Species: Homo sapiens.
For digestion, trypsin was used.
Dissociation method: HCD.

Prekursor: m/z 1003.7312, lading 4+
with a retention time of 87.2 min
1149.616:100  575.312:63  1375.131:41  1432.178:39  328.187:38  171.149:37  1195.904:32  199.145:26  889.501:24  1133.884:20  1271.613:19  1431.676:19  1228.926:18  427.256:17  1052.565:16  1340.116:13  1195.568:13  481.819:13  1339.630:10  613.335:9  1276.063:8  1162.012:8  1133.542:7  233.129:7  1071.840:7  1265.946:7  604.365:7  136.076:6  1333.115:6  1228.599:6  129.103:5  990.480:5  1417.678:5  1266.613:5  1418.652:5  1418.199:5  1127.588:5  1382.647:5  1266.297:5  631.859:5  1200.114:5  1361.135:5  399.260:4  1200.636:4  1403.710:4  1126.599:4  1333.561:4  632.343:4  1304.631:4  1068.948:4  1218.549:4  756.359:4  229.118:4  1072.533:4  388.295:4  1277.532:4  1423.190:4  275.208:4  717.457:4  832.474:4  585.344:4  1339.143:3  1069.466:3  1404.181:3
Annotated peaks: 275.208 (y2) | 388.295 (y3) | 604.365 (y5) | 717.457 (y6) | 832.474 (y7) | 889.501 (y8) | 1052.565 (y9) | 1149.616 (y10) | 575.312 (y10^2) | 631.859 (y11^2) | 1126.599 (y20^2) | 1200.114 (y21^2) | 1133.542 (y28^3) | 1195.568 (y29^3) | 1228.599 (y30^3) | 1271.613 (y31^3) | 1304.631 (y32^3) | 199.145 (b2) | 328.187 (b3) | 427.256 (b4) | 613.335 (b5) | 1339.630 (b21^2) | 1375.131 (b22^2) | 1431.676 (b23^2) | 129.103 (y1-H2O) | 171.149 (a2) | 399.260 (a4) | 585.344 (a5) | 229.118 (internal VE) | 136.076 (imm(Y)) | 1133.884 (y28^3 iso1) | 1195.904 (y29^3 iso1) | 1228.926 (y30^3 iso1) | 1432.178 (b23^2 iso1)
Rank 1: VVEVWWDEYKDYFYASRPESQALPYGDISELKK isolated at M+1 90%
Theoretical neutral mass: 4009.9414 Da
Source protein: N-acetylgalactosaminyltransferase 7 (GALNT7, Q86SF2)
Position in protein: 468-500
Organism: Homo sapiens
Observed mass: 4010.896 Da (M+1 peak)